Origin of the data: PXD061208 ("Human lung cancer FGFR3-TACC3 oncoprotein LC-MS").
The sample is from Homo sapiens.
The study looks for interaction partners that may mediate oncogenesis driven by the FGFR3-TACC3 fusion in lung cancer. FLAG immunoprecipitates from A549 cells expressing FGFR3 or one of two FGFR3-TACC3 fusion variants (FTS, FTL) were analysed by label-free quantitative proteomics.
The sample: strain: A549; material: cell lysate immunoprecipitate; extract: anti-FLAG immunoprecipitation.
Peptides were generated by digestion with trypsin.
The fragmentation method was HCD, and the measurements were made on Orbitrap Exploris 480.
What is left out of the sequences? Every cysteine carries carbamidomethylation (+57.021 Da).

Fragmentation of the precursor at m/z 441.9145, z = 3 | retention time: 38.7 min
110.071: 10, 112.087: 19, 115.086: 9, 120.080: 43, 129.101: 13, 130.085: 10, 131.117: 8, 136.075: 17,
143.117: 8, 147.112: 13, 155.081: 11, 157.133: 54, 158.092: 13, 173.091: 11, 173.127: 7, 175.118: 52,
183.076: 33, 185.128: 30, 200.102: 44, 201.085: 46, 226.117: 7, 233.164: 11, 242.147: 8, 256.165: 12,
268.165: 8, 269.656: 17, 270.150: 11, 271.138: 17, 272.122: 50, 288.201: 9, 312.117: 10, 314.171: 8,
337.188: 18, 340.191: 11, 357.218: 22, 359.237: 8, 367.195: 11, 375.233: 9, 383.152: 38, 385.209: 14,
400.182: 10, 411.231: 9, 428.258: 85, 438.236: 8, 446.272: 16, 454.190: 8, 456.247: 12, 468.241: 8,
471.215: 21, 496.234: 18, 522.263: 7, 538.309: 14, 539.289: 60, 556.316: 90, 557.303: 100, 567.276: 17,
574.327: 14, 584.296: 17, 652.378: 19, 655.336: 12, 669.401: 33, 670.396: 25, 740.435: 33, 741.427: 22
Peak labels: none made
Candidate sequences: unknown
Neutral mass: 1322.722 Da